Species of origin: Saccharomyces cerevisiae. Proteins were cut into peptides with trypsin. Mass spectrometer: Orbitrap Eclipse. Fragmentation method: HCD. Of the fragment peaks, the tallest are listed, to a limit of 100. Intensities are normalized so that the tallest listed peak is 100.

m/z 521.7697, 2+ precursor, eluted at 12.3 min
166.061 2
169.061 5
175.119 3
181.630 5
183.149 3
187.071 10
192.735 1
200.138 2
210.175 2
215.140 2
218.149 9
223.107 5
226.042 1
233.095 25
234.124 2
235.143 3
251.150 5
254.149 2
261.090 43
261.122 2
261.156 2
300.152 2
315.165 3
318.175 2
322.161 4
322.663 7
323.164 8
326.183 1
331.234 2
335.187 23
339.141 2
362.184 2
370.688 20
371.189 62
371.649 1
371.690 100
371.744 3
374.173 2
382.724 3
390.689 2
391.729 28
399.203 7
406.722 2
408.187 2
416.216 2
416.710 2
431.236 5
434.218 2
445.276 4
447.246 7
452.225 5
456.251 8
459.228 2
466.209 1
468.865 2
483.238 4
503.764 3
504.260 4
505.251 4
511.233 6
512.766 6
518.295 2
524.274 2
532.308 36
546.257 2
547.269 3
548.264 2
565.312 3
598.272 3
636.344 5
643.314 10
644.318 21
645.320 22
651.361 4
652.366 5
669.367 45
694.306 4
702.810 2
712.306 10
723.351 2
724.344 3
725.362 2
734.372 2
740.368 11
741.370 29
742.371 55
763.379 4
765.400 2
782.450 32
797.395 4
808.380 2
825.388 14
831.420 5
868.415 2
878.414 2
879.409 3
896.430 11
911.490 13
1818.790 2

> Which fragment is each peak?
y_2-18: 200.138
y_2: 218.149
a_2: 233.095
b_2: 261.090
internal-SNL: 315.165
y_6-18^2: 326.183
y_3: 331.234
y_6^2: 335.187
internal-HSN: 339.141
b_3: 374.173
y_7-18^2: 382.724
y_7^2: 391.729
y_4: 445.276
y_8-18^2: 447.246
internal-IHSN: 452.225
y_8^2: 456.251
a_4: 483.238
b_4: 511.233
p-18^2: 512.766
y_5: 532.308
y_6-18: 651.361
y_6: 669.367
b_6: 712.306
y_7: 782.450
a_7: 797.395
b_7: 825.388
b_8-18: 878.414
b_8-17: 879.409
b_8: 896.430
y_8: 911.490

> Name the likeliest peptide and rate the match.
MEIHSNLAK
Posterior probability: 0.99
Likely also present: EGIPPDQQR (2+, m/z 520.26): y_1 175.119, b_2 187.071, b_3 300.152, y_3 431.236, y_5 643.314, y_6 740.368